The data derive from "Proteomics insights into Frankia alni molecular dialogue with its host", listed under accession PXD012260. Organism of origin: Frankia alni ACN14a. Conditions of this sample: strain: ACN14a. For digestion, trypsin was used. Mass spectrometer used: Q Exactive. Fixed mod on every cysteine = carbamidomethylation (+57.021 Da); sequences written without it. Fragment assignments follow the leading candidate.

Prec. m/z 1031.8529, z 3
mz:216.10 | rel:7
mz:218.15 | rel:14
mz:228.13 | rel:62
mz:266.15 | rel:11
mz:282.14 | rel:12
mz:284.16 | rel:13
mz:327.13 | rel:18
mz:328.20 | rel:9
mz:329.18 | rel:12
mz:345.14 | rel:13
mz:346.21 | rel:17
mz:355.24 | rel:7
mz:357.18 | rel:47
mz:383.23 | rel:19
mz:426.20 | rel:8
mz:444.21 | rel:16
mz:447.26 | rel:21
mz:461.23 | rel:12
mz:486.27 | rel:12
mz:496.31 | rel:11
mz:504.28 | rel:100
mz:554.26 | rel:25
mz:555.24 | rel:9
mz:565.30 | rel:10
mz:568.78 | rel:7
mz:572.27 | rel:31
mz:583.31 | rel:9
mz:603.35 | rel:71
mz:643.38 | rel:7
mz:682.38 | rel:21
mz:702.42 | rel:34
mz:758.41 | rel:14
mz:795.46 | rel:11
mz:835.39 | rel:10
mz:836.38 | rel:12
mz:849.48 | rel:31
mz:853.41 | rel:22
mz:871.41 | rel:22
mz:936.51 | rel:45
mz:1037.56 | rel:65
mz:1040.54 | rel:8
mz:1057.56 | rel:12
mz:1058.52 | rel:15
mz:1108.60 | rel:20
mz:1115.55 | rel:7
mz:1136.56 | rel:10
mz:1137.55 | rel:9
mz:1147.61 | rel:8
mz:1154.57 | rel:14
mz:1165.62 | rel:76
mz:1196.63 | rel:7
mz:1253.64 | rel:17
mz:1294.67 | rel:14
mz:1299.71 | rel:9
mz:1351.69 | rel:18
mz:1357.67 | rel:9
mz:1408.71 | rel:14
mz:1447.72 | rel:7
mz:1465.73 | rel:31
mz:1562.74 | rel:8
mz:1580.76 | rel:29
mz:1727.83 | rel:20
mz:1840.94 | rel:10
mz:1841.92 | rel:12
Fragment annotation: 216.10 (internal SQ), 218.15 (y2), 228.13 (b2), 266.15 (internal PSV-H2O), 284.16 (internal PSV), 327.13 (internal ESQ-H2O), 328.20 (y3-H2O), 329.18 (a3), 345.14 (internal ESQ), 346.21 (y3), 357.18 (b3), 383.23 (internal PSVV), 426.20 (b4-H2O), 444.21 (b4), 447.26 (y4), 486.27 (y5-H2O), 496.31 (internal PSVVL), 504.28 (y5), 554.26 (b5-H2O), 555.24 (b5-NH3), 572.27 (b5), 583.31 (y12(2+)), 603.35 (y6), 643.38 (internal PSVVLF), 702.42 (y7), 849.48 (y8), 853.41 (b8-H2O), 871.41 (b8), 936.51 (y9), 1037.56 (y10), 1108.60 (y11), 1136.56 (b11-H2O), 1147.61 (y12-H2O), 1154.57 (b11), 1165.62 (y12), 1253.64 (b12), 1294.67 (y13), 1351.69 (y14), 1408.71 (y15), 1447.72 (y16-H2O), 1465.73 (y16), 1562.74 (y17-H2O), 1580.76 (y17), 1727.83 (y18)
Best hit: NIESQPTTPSVVLFDGGGEGATSFVVGTQAK
Match confidence: firm
Other possibilities: none found
Modified residues: none; Monoisotopic mass: 3092.5302 Da; Precursor mass error: +2.1 ppm; Share of listed intensity explained: 83%; Cleavages seen: 24 of 30; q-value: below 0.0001; Protein match: Uncharacterized protein (FRAAL5893, Q0RDF1); Observed mass: 3092.537 Da; Order taken from the database: N1-I2, P6-T8, P9-V11, A30-K31